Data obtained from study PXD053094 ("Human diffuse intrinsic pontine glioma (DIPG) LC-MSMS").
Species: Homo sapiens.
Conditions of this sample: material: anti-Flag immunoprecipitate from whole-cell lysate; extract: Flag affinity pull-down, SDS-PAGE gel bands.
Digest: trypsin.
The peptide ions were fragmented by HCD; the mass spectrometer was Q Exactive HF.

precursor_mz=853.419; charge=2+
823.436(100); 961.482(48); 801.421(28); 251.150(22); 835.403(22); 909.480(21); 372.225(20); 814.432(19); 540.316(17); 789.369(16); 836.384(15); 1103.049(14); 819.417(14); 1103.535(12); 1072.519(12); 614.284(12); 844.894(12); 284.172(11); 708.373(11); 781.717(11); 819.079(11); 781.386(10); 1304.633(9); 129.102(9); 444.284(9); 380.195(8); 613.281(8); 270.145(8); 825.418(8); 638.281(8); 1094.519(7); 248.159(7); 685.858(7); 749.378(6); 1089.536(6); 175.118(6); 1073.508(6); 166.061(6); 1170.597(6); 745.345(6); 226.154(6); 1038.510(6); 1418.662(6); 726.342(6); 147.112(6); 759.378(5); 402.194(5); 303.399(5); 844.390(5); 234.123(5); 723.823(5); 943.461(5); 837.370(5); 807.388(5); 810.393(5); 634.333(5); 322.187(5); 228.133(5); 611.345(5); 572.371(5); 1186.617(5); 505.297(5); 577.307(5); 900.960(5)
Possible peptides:
1) SSLNSQQPTEEKETK (prob. 99%)
Modified residues: none; Formula: C69H116N20O30; Calculated mass: 1704.8166 Da; Matched intensity: 20%; From protein: E3 ubiquitin-protein ligase MYCBP2 (MYCBP2, O75592); Location: 3070-3084; Measured neutral mass: 1704.823 Da; Order not shown by the fragments: S1-L3, S5-Q6, P8-E10, K12-E13
Fragment assignments: 129.102 [y1-H2O]; 147.112 [y1]; 248.159 [y2]; 270.145 [b3-H2O]; 402.194 [b4]; 505.297 [y4]; 634.333 [y5]; 745.345 [b7]; 844.894 [prec-NH3 2+]; 961.482 [y8]; 1072.519 [y9-NH3]; 1089.536 [y9]; 1304.633 [y11]; 1418.662 [y12]